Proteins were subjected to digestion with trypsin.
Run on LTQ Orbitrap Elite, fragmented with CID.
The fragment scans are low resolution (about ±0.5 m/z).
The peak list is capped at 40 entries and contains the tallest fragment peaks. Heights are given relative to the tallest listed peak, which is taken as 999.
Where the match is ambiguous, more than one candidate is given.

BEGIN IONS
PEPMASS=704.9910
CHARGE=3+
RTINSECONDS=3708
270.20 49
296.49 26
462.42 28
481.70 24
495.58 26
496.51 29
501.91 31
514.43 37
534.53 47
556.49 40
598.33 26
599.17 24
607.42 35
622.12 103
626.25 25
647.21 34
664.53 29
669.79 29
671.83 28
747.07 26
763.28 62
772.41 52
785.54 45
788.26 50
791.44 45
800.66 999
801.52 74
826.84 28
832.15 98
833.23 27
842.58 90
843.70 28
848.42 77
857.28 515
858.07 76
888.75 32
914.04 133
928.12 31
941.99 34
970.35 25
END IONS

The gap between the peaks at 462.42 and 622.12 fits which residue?
The step is 159.70; cysteine (C) with carbamidomethylation has residue mass 160.03 and matches it.

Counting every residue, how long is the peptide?
Peptide length = 19 residues.

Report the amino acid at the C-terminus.
Arginine [R].

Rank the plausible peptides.
1. SSLLLGEAEHSFGYC(cam)ETGR - very strong, 99%

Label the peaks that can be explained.
y14^2: 800.66
y15^2: 857.28
y5: 622.12
y7: 842.58
y6: 785.54
b5: 514.43
y10^2: 607.42
b5-18: 496.51
y7 13C: 843.70
y4: 462.42

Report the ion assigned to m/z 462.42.
m/z: 462.42 | Ion: y4 | Description: the last 4 residues (ETGR), charge 1+